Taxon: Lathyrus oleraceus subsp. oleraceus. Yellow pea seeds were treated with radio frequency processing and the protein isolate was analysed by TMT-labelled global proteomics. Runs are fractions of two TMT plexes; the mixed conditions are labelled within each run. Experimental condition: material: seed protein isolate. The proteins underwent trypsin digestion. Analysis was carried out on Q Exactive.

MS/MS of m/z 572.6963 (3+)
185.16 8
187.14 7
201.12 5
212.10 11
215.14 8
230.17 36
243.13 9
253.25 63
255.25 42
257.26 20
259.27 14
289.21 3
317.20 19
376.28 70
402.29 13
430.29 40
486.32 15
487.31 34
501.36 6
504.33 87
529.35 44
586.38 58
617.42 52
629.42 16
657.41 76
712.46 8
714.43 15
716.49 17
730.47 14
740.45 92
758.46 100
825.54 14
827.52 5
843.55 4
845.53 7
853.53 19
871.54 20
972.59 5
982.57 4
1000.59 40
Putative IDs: {"(+229.16)-SIVGATLEVIQK(+229.16)": "very strong"}
Calculated mass: 1715.0599 Da
Error: +4.2 ppm
Share of listed intensity explained: 82%
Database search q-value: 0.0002
Residues the ladder does not order: none
Matched peaks: 187.14 (int(TL-CO)), 215.14 (int(TL)), 230.17 (intact tag), 243.13 (int(LE)), 289.21 (a1+), 317.20 (b1+), 376.28 (y1+), 402.29 (a2+), 430.29 (b2+), 486.32 (y2-H2O+), 487.31 (y2-NH3+), 501.36 (a3+), 504.33 (y2+), 529.35 (b3+), 586.38 (b4+), 617.42 (y3+), 629.42 (a5+), 657.41 (b5+), 716.49 (y4+), 730.47 (a6+), 740.45 (b6-H2O+), 758.46 (b6+), 827.52 (y5-H2O+), 843.55 (a7+), 845.53 (y5+), 853.53 (b7-H2O+), 871.54 (b7+), 972.59 (a8+), 982.57 (b8-H2O+), 1000.59 (b8+)